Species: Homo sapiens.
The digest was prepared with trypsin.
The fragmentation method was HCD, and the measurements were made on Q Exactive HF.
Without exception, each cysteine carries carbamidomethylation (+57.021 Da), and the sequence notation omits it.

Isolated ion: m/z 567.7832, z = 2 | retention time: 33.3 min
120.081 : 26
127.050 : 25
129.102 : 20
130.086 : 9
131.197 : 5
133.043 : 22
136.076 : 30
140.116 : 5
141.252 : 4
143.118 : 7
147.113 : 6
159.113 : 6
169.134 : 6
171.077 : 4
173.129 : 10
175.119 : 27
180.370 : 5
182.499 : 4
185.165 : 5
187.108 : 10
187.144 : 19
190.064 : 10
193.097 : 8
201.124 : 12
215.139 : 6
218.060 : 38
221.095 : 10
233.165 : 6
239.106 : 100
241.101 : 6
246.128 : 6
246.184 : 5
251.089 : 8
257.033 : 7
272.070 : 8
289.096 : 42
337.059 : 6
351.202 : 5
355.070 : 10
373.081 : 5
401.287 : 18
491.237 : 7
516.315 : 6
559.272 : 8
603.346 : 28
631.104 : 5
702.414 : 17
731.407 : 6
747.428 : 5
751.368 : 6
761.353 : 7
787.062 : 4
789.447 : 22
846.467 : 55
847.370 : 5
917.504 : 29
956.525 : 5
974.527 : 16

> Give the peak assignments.
175.12 y1
401.29 y3
516.32 y4
603.35 y5
702.41 y6
789.45 y7
846.47 y8
917.50 y9
974.53 y10
218.06 b2
289.10 b3
956.53 y10-18
133.04 a1
190.06 a2
559.27 precursor-17(2+)
159.11 internal SV-28
187.11 internal SV

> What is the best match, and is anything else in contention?
1. CGAGSVSDIIR - 0.99

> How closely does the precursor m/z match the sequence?
We calculate m/z 567.7822, so the error is +1.7 ppm.

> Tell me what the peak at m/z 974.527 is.
You are looking at y10 at m/z 974.527, which corresponds to the last 10 residues (GAGSVSDIIR), charge 1+.

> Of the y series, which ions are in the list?
y1, y3, y4, y5, y6, y7, y8, y9 and y10.

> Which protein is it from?
Serine/threonine-protein kinase 3 (STK3, Q13188), residues 102 to 112 (shared; other genes: 1).